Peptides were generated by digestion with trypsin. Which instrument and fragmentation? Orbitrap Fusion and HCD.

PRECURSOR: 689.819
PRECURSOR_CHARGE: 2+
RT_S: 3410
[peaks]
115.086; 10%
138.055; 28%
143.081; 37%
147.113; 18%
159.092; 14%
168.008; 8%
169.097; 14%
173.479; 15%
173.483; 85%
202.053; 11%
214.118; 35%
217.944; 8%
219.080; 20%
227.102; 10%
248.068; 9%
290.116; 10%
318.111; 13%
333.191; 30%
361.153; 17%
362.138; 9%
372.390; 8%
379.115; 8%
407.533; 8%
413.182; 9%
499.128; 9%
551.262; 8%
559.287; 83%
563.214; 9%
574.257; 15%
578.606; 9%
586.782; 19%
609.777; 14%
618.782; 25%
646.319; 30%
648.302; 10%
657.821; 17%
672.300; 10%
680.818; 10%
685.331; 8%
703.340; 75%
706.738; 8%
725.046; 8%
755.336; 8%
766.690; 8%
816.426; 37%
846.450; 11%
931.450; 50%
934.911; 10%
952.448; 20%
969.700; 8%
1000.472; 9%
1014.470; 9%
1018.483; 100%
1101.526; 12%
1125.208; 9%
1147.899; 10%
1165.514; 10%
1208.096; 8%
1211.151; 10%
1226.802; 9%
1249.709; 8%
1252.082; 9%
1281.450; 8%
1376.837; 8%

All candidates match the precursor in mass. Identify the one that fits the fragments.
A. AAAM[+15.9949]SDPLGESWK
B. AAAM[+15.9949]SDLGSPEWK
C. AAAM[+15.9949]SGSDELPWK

B (AAAM[+15.9949]SDLGSPEWK).

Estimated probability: 0.99
Peak identities:
ion	m/z
a2+	115.086
b2+	143.081
y1+	147.113
imm. W	159.092
b3+	214.118
int(AM[+15.9949])	219.080
int(PE)	227.102
int(AAM[+15.9949])	290.116
y2+	333.191
b4+	361.153
int(PEW)	413.182
y4+	559.287
b6+	563.214
y10-H2O++	574.257
y11-CH4SO++	586.782
y11-H2O++	609.777
y11++	618.782
y5+	646.319
precursor-CH4SO++	657.821
precursor-H2O++	680.818
y6-H2O+	685.331
y6+	703.340
y7+	816.426
y8+	931.450
y9-H2O+	1000.472
y9+	1018.483
y10-CH4SO+	1101.526
y10+	1165.514